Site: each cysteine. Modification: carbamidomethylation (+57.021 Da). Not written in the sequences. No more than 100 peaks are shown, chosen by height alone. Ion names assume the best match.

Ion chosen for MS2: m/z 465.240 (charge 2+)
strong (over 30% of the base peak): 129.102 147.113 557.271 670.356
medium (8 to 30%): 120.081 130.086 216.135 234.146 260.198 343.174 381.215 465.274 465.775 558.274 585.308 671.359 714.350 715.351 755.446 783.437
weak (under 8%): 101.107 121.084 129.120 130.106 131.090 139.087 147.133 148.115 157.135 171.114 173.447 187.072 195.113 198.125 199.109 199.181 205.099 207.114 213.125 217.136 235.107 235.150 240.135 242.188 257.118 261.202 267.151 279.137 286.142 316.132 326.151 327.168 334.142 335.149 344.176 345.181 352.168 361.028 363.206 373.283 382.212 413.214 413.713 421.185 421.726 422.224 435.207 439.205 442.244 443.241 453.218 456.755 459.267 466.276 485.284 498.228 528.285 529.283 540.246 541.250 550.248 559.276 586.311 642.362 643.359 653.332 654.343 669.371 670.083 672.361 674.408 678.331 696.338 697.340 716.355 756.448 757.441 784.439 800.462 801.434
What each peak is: 147.11 (y1), 234.15 (y2), 381.22 (y3), 528.29 (y4), 585.31 (y5), 714.35 (y6), 421.73 (y7++), 216.14 (b2), 345.18 (b3), 696.34 (b6), 129.10 (y1-H2O), 130.09 (y1-NH3), 363.21 (y3-H2O), 413.21 (y7-NH3++), 198.13 (b2-H2O), 199.11 (b2-NH3), 327.17 (b3-H2O), 678.33 (b6-H2O), 316.13 (internal EGF-H2O), 334.14 (internal EGF), 352.17 (internal GFF), 101.11 (Imm-K), 120.08 (Imm-F), 121.08 (Imm-F 13C), 130.11 (y1-H2O 13C), 131.09 (y1-NH3 13C), 148.12 (y1 13C), 235.15 (y2 13C), 335.15 (internal EGF 13C), 413.71 (y7-NH3++ 13C), 422.22 (y7++ 13C), 529.28 (y4 13C), 586.31 (y5 13C), 697.34 (b6 13C), 715.35 (y6 13C), 716.36 (y6 13C2)
Best hit: SKEGFFSK 0.99
Modified residues: none
Elemental formula: C43H64N10O13
Matched intensity: 44%
Backbone bonds with an ion: 7 of 7
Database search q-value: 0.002
Source protein: Signal recognition particle receptor FtsY (ftsY, D5RCM6)
Neutral mass: 928.465 Da
Residues whose order the peaks leave open: none
Apparently also in the isolation window: RADVDIIK [z=2] - 260.20 (y2), 343.17 (b3), 373.28 (y3), 442.24 (b4), 557.27 (b5), 670.36 (b6), 783.44 (b7)

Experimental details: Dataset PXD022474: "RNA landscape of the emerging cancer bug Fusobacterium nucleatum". Sampled organism(s): Fusobacterium nucleatum subsp. nucleatum ATCC 23726. Sample conditions: strain: ATCC 23726. Proteins were subjected to digestion with trypsin. The peptide ions were fragmented by HCD; the mass spectrometer was Orbitrap Fusion.